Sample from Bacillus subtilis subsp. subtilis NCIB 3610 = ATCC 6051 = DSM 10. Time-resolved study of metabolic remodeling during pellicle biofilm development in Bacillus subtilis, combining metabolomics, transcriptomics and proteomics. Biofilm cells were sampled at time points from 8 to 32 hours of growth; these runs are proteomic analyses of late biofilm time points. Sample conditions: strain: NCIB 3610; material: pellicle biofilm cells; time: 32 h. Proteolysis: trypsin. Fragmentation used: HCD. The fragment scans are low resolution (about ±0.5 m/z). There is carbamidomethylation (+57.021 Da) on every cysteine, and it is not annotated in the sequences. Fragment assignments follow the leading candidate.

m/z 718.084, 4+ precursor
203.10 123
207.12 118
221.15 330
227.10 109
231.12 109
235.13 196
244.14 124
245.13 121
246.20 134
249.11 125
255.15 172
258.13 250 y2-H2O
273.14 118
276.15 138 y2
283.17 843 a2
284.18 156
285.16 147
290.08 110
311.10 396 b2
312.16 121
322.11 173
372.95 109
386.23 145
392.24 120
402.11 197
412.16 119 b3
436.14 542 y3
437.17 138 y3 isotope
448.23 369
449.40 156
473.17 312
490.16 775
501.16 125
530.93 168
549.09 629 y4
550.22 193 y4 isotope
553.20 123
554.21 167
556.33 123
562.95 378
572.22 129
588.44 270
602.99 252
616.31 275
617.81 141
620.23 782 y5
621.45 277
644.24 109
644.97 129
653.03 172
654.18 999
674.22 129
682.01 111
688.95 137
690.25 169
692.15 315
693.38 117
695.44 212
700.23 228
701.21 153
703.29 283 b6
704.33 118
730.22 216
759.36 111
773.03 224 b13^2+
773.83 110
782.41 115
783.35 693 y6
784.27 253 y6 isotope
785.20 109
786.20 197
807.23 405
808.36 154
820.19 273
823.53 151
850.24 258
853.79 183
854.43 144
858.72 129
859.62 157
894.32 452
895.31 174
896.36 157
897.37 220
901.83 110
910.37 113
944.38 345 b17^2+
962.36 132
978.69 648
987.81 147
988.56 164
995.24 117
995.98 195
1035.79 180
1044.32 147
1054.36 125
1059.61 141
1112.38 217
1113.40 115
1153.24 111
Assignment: YFTPGHEMNLCGHATVASLYALCEK
Estimated confidence: 99%
Mods: only the fixed ones
Chemical formula: C126H189N33O38S3
Calculated monoisotopic mass: 2868.3033 Da
Matched intensity: 26%
Protein match: Uncharacterized isomerase YfhB (yfhB, O31570)
Residues: 63-87
Stretches of unproven order: Y1-F2, P4-H6, E7-H13, A14-A17, S18-L19, E24-K25